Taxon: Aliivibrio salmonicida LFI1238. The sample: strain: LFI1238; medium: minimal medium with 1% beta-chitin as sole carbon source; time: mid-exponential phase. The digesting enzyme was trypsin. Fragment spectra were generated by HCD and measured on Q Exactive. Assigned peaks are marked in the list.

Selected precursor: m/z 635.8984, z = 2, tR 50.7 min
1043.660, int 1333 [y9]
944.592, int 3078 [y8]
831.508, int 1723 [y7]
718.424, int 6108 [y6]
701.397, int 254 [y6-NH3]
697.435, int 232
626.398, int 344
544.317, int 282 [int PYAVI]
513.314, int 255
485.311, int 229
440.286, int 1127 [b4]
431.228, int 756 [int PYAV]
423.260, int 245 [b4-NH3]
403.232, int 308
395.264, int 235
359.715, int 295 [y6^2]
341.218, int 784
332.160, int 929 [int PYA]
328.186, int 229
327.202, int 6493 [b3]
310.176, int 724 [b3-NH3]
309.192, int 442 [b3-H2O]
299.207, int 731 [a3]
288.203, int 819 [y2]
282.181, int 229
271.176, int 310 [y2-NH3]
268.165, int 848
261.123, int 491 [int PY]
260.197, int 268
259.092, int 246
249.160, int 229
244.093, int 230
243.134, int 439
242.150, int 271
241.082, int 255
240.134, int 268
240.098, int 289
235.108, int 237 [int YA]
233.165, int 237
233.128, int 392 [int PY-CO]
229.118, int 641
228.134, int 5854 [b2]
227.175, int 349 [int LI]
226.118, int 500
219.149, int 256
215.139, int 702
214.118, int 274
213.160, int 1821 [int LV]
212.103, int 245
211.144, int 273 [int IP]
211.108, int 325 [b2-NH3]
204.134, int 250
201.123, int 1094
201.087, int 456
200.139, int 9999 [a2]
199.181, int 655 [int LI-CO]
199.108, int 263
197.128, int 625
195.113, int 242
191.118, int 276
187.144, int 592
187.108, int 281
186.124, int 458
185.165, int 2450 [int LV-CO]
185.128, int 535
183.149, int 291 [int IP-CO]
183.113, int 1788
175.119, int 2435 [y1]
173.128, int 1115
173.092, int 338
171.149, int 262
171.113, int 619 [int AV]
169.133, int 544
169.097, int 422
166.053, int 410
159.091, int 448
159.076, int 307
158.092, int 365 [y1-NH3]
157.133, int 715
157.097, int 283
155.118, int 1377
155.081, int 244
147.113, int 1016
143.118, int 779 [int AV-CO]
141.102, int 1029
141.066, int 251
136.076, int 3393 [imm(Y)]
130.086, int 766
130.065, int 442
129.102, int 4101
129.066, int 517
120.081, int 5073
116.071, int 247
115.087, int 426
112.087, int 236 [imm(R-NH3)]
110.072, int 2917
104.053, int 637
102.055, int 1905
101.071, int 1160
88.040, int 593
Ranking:
1) NLVLIPYAVIR	secure, 99%
Modified residues: none
Elemental formula: C61H103N15O14
Mass error: +1.1 ppm
Bond coverage: 6 of 10
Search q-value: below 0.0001
Species: Aliivibrio salmonicida
Precursor neutral mass: 1269.782 Da
Order not shown by the fragments: N1-L2, P6-V9